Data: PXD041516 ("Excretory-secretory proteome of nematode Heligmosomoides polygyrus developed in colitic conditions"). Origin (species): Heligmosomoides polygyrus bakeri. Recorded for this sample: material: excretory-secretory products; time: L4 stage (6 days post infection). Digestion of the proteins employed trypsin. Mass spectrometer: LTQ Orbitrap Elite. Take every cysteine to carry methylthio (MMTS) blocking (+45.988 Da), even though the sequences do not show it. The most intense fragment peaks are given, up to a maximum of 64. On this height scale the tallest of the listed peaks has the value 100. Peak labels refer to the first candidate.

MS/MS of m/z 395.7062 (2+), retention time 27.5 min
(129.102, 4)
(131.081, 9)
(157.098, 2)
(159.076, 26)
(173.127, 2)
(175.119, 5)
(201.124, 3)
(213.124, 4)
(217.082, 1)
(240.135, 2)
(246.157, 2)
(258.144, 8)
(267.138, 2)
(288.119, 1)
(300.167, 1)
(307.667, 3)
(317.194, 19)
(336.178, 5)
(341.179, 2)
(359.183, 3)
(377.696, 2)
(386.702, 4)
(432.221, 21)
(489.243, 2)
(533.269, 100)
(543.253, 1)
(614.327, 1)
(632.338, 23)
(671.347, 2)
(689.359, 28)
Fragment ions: 129.102 [internal GV-CO], 131.081 [a2], 157.098 [internal GV], 159.076 [b2], 173.127 [internal VT-CO], 175.119 [y1], 201.124 [internal VT], 217.082 [internal TD], 240.135 [b3-H2O], 246.157 [y2], 258.144 [b3], 267.138 [y5++], 288.119 [internal TDA], 300.167 [y3-NH3], 307.667 [y6-H2O++], 317.194 [y3], 336.178 [y7-H2O++], 341.179 [b4-H2O], 386.702 [parent-H2O++], 432.221 [y4], 533.269 [y5], 614.327 [y6-H2O], 632.338 [y6], 671.347 [y7-H2O], 689.359 [y7]
Top candidate: TGVTDAAR
Confidence: firm
Alternative assignments: n/a
Mods: none
Formula: C31H55N11O13
Calculated mass: 789.3981 Da
Precursor error: -0.3 ppm
Intensity explained: 96%
Bond coverage: 7 of 7
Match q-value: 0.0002
Protein match: Venom allergen/ancylostoma secreted protein-like 1 isoform 4 (G4XWW6)
Organism: Heligmosomoides polygyrus